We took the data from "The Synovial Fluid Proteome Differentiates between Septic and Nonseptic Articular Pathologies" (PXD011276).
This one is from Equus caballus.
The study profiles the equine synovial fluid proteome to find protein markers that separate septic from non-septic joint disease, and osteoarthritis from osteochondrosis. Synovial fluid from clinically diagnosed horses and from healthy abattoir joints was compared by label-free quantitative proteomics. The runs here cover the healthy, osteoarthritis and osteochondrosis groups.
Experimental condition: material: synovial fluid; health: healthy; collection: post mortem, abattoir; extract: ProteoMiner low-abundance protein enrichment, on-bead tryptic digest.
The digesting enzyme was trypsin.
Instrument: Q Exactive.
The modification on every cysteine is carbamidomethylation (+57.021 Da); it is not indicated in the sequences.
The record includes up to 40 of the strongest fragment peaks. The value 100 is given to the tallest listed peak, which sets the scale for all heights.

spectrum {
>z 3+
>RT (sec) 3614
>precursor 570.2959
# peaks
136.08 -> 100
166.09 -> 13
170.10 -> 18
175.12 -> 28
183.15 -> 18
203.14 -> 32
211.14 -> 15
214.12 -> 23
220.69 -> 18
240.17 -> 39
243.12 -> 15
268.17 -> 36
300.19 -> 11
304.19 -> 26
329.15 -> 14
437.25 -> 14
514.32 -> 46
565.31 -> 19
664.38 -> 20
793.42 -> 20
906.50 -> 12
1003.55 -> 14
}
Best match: VNMFDVPLEVQYVR, very high, 99%
Mods: none | Elemental formula: C78H121N19O22S | Theoretical neutral mass: 1707.8654 Da | Matched intensity: 51% | Bond coverage: 8 of 13 | Precursor neutral mass: 1707.866 Da
Assignments: 136.08 is immonium Y | 175.12 is y1 | 183.15 is internal PL-CO | 211.14 is internal PL | 214.12 is b2 | 437.25 is y3 | 565.31 is y4 | 664.38 is y5 | 793.42 is y6 | 906.50 is y7 | 1003.55 is y8